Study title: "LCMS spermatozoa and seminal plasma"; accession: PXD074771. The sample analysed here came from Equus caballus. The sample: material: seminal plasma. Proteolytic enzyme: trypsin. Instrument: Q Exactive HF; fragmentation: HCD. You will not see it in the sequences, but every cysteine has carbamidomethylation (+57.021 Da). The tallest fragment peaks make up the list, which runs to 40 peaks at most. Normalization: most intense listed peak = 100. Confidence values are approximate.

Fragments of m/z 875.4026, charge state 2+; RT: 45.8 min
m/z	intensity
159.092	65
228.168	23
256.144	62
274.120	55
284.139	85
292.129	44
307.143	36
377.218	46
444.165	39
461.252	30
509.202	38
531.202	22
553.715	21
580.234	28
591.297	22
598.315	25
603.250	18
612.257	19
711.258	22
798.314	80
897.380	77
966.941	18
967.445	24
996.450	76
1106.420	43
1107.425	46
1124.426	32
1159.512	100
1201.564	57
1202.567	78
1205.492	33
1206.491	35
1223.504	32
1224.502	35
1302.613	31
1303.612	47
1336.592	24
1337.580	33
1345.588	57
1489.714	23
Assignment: FSGLWYVVSMASDCK
Probability: 99%
Also possible: nothing close
Theoretical neutral mass: 1748.7902 Da
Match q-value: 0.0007
Source protein: Lipocalin 15 (LCN15, A0A9L0RF79)
Residues: 23-37
Organism: Equus caballus
Precursor neutral mass: 1748.791 Da
Stretches of unproven order: F1-G3, S9-M10, S12-D13, C14-K15
Annotated peaks:
159.092	65	Imm-W
228.168	23	?
256.144	62	?
274.120	55	b3-H2O
284.139	85	?
292.129	44	b3
307.143	36	y2
377.218	46	?
444.165	39	?
461.252	30	?
509.202	38	y4
531.202	22	?
553.715	21	?
580.234	28	y5
591.297	22	b5
598.315	25	?
603.250	18	?
612.257	19	?
711.258	22	?
798.314	80	y7
897.380	77	y8
966.941	18	?
967.445	24	?
996.450	76	y9
1106.420	43	?
1107.425	46	?
1124.426	32	?
1159.512	100	y10
1201.564	57	?
1202.567	78	?
1205.492	33	?
1206.491	35	?
1223.504	32	?
1224.502	35	?
1302.613	31	?
1303.612	47	?
1336.592	24	?
1337.580	33	?
1345.588	57	y11
1489.714	23	?